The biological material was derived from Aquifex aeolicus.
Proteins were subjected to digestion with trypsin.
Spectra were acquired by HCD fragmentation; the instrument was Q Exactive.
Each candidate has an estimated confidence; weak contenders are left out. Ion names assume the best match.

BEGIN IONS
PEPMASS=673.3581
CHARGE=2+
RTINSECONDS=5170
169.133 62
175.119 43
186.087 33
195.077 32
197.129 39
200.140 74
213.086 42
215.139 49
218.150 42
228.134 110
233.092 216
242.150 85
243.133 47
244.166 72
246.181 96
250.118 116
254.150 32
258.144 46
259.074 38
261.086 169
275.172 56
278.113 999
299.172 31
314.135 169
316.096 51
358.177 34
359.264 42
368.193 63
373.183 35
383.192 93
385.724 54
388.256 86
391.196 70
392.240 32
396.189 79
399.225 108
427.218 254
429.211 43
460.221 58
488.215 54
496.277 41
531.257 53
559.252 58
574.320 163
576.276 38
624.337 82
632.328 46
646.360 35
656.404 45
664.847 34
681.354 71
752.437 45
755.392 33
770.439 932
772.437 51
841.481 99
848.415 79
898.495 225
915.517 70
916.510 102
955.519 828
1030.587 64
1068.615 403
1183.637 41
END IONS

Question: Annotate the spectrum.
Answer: 278.113 b2; 770.439 y7; 955.519 y10; 1068.615 y11; 898.495 y9; 261.086 b2-NH3; 574.320 y5; 250.118 a2; 228.134 internal NL; 399.225 internal VGEL; 841.481 y8; 383.192 internal PVGE; 388.256 y3; 242.150 internal LQ; 624.337 internal PVGELQ; 200.140 internal NL-CO; 391.196 b3; 169.133 internal PV-CO; 559.252 b6-NH3; 275.172 y2; 488.215 b5-NH3; 385.724 y7++; 215.139 internal EL-CO; 243.133 internal EL; 258.144 y2-NH3; 752.437 y7-H2O; 496.277 internal PVGEL; 197.129 internal PV; 576.276 b6; 373.183 b3-H2O; 664.847 parent-NH3++; 186.087 internal GGA; 254.150 internal PVG; 299.172 internal LGGA

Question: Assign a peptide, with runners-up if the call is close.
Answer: YNLGGAPVGELQK
Assignment confidence: 0.99

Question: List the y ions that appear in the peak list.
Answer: y2, y3, y5, y7, y8, y9, y10 and y11.